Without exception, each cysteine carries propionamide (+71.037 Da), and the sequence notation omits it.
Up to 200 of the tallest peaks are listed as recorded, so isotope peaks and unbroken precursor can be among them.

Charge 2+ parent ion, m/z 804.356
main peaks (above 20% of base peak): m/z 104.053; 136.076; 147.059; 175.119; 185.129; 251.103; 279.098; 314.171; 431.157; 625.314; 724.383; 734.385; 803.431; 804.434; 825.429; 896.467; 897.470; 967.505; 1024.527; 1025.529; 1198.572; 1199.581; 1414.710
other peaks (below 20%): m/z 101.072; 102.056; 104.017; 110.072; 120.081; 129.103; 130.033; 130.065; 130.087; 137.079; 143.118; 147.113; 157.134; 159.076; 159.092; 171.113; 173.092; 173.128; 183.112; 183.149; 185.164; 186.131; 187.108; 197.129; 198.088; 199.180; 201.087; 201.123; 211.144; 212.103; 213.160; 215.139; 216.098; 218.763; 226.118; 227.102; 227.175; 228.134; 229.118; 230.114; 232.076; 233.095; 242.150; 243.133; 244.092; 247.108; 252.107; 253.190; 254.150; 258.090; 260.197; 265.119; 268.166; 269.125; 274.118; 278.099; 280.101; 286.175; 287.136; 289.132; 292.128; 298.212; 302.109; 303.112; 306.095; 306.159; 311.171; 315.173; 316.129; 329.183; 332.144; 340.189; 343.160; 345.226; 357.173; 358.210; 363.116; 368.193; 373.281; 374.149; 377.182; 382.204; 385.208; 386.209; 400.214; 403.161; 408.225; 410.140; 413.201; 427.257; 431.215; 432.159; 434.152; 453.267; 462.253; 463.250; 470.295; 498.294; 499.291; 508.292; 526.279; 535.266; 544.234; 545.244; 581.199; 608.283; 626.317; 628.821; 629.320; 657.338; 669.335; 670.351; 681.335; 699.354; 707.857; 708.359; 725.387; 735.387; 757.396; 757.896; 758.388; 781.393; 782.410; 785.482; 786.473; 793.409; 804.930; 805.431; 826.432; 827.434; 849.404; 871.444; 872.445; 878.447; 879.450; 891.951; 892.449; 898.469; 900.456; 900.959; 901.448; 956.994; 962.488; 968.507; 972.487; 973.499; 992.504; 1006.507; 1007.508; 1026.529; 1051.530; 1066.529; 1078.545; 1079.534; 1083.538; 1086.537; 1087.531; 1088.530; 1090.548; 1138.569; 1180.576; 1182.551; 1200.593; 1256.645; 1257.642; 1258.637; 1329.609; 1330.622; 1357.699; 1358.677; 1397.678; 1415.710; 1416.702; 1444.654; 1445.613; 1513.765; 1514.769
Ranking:
1) YDMCGAATVYGVMR: 99%
Modified residues: only the fixed ones; Formula: C68H106N18O21S3; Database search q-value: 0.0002; Neutral mass: 1606.697 Da
Annotated peaks: 104.053 is Imm-M | 136.076 is Imm-Y | 137.079 is Imm-Y 13C | 173.092 is int. AT | 173.128 is int. TV-28 | 175.119 is y1 | 183.112 is int. TV-18 | 201.123 is int. TV | 232.076 is int. CG | 251.103 is a2 | 252.107 is a2 13C | 278.099 is int. MC-28 | 279.098 is b2 | 280.101 is b2 13C | 289.132 is y2-17 | 303.112 is int. CGA | 306.095 is int. MC | 306.159 is y2 | 363.116 is int. MCG | 374.149 is int. CGAA | 410.140 is b3 | 434.152 is int. MCGA | 462.253 is y4 | 608.283 is y5-17 | 625.314 is y5 | 626.317 is y5 13C | 724.383 is y6 | 725.387 is y6 13C | 825.429 is y7 | 826.432 is y7 13C | 827.434 is y7 13C2 | 896.467 is y8 | 897.470 is y8 13C | 898.469 is y8 13C2 | 967.505 is y9 | 968.507 is y9 13C | 1006.507 is y10-18 | 1007.508 is y10-18 13C | 1024.527 is y10 | 1025.529 is y10 13C | 1026.529 is y10 13C2 | 1198.572 is y11 | 1199.581 is y11 13C | 1200.593 is y11 13C2 | 1329.609 is y12 | 1330.622 is y12 13C

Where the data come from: The digesting enzyme was trypsin. Instrument for these spectra: Q Exactive.